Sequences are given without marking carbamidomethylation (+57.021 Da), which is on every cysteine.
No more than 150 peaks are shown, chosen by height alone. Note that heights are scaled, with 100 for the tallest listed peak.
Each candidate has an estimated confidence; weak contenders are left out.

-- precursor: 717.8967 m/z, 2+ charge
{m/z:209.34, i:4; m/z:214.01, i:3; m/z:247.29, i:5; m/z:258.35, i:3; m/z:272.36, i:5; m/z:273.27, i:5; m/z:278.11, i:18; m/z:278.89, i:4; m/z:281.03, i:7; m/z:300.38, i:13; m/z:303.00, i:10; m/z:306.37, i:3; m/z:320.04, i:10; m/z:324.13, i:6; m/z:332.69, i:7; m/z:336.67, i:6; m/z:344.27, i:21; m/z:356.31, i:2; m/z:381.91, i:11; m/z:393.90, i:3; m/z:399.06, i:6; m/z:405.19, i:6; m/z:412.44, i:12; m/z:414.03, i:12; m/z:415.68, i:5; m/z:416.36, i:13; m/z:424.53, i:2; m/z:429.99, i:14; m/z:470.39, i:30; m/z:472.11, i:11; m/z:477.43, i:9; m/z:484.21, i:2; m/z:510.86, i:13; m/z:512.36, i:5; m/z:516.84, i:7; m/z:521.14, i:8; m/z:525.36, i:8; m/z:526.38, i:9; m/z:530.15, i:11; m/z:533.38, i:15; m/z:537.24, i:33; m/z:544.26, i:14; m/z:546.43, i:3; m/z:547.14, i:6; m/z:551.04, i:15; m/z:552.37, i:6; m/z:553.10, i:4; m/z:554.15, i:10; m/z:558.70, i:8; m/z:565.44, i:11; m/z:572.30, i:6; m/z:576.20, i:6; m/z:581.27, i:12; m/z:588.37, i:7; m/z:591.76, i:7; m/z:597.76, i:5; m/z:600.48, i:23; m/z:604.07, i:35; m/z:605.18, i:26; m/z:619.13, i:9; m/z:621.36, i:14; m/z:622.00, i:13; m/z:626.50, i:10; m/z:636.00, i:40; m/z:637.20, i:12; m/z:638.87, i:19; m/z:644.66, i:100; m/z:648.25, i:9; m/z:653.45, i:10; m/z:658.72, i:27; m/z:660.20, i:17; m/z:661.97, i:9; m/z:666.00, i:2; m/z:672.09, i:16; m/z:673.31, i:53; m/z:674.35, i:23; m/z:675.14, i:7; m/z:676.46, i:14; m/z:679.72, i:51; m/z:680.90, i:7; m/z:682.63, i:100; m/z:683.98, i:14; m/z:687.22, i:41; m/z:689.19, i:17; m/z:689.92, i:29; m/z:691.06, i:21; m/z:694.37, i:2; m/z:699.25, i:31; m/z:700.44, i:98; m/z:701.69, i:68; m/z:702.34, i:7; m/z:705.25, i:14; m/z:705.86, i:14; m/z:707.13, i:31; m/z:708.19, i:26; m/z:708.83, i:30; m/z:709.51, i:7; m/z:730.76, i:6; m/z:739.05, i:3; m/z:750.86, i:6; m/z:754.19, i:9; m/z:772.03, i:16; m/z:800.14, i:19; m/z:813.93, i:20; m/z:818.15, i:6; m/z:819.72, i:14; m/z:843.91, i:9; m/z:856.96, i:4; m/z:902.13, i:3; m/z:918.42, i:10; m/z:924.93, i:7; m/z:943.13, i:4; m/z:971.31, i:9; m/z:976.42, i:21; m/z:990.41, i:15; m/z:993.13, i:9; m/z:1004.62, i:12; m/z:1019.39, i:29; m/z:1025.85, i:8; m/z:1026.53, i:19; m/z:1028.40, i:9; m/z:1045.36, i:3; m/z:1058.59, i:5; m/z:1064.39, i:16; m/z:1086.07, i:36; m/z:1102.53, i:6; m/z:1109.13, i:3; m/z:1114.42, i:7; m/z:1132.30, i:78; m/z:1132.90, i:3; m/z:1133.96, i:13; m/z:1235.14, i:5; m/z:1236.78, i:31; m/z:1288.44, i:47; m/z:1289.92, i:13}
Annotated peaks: y2 303.00 | y3-NH3 399.06 | b11++ 644.66 | b6-H2O 687.22 | b6 705.25 | p-H2O++ 708.83 | y8 990.41 | b9 1019.39 | b10-H2O 1114.42 | b10 1132.30 | b11 1288.44
Putative peptide: MAELFLNSLLRQ
Reliability: 80%
Other possibilities: none found

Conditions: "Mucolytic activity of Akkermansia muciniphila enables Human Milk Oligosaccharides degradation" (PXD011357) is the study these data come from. Source species: Akkermansia muciniphila ATCC BAA-835. Sample details: strain: Muc T (ATCC BAA-835); material: cells; genotype: wild type; medium: basal medium with 0.5% purified mucin; time: 15 h. Digest: trypsin. Note that the data were acquired on LTQ Orbitrap with CID fragmentation. Low-resolution MS/MS; allow 0.5 m/z on fragment masses.